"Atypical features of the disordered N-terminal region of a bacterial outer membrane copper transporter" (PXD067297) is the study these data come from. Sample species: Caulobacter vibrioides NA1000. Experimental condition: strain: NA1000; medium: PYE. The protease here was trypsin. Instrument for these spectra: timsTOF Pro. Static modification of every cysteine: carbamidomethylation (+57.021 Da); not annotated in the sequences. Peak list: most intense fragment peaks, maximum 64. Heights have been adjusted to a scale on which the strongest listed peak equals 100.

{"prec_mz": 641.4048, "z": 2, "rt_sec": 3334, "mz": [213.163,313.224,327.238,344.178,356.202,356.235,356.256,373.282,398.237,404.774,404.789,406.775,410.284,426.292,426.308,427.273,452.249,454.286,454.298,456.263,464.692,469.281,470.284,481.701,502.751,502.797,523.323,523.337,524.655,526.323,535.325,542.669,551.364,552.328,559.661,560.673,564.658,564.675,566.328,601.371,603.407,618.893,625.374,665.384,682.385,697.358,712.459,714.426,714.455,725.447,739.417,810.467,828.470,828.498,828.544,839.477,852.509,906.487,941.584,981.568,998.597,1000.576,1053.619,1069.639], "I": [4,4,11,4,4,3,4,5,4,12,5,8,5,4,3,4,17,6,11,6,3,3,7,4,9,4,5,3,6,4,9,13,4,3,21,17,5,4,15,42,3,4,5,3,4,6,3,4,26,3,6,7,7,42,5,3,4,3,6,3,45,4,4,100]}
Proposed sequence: VIAGLNLPMLIK (almost certain, 99%)
Molecular formula: C60H108N14O14S
Explained intensity: 50%
Bond coverage: 7 of 11
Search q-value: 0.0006
Source protein: PTS system, IIA component (CCNA_00240, A0A0H3C6B5)
Measured neutral mass: 1280.795 Da
Specificity: one end was not made by the enzyme
Order not fixed by the main ion series: V1-I2, P8-M9, L10-K12
Peak labels: 1069.639 y10+ | 998.597 y9+ | 601.371 y5+ | 828.498 y7+ | 714.455 y6+ | 454.298 b5+ | 535.325 y10++ | 941.584 y8+ | 373.282 y3+ | 213.163 b2+ | 398.237 internal-GLNL | 356.256 y3-NH3+ | 981.568 y9-NH3+ | 426.308 a5+